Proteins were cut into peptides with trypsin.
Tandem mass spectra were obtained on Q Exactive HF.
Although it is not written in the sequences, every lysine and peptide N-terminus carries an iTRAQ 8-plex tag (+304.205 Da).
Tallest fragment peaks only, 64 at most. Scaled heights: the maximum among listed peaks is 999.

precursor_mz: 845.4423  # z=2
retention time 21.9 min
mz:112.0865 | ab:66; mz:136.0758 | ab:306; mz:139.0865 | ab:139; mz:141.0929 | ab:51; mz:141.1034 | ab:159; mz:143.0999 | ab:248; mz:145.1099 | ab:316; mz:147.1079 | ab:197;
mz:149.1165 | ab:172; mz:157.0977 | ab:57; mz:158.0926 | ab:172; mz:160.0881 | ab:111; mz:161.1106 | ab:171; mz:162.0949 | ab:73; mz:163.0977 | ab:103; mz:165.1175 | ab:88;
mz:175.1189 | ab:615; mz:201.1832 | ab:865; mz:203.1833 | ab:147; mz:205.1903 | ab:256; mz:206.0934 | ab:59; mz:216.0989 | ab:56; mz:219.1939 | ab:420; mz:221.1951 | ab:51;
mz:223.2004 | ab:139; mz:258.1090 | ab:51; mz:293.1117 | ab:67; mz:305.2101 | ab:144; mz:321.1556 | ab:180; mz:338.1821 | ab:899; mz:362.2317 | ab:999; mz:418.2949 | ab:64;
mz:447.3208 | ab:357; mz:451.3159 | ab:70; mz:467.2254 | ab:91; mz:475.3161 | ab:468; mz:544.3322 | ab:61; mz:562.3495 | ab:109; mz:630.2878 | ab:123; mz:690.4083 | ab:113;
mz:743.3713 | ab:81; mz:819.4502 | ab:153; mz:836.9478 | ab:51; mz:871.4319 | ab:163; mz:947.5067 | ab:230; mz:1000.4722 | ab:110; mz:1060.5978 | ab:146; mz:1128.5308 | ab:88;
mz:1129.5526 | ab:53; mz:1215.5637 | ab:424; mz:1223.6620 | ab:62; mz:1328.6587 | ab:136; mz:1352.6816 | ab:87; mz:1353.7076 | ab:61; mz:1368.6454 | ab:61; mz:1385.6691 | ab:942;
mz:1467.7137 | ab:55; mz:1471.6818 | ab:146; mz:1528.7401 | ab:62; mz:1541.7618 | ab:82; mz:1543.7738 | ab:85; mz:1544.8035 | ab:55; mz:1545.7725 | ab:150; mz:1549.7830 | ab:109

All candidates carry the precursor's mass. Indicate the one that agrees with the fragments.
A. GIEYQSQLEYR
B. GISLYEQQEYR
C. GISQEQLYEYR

The answer is C.

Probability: 99%
Assignments: imm R-NH3 = 112.0865, imm Y = 136.0758, y1-NH3+ = 158.0926, y1+ = 175.1189, int. SQ = 216.0989, int. QE = 258.1090, int. YE = 293.1117, tag ion = 305.2101, y2-NH3+ = 321.1556, y2+ = 338.1821, b1+ = 362.2317, a2+ = 447.3208, y3+ = 467.2254, b2+ = 475.3161, b3+ = 562.3495, y4+ = 630.2878, b4+ = 690.4083, y5+ = 743.3713, b5+ = 819.4502, y6+ = 871.4319, b6+ = 947.5067, y7+ = 1000.4722, b7+ = 1060.5978, y8+ = 1128.5308, y9+ = 1215.5637, b8+ = 1223.6620, y10+ = 1328.6587